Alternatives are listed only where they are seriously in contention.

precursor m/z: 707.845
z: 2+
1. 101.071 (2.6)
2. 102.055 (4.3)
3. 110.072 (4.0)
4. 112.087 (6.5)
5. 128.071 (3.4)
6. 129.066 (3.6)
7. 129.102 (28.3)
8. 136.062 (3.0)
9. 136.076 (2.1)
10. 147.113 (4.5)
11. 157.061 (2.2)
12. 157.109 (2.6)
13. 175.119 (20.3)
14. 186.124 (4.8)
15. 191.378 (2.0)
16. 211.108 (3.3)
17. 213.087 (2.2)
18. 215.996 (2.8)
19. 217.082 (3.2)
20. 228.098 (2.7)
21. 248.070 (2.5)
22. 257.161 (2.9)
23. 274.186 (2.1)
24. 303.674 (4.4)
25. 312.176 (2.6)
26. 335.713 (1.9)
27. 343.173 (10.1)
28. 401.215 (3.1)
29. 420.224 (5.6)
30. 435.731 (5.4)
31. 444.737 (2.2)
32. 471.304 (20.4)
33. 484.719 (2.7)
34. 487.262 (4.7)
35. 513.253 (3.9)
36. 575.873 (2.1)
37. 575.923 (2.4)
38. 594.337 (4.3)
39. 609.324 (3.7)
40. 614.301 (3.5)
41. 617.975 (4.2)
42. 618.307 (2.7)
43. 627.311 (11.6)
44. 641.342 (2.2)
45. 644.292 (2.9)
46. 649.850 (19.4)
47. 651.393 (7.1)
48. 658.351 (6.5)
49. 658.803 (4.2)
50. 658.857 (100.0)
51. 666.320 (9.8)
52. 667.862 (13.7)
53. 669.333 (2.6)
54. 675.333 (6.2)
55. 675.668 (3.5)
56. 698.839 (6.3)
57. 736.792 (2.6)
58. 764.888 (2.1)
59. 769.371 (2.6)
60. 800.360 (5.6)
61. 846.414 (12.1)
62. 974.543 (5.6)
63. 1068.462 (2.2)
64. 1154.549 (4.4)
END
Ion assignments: none made
Plausible peptides: no reliable match
Observed mass: 1413.675 Da

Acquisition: Source species: Homo sapiens. Sample details: material: cultured cells (cell line). Recorded on Q Exactive HF.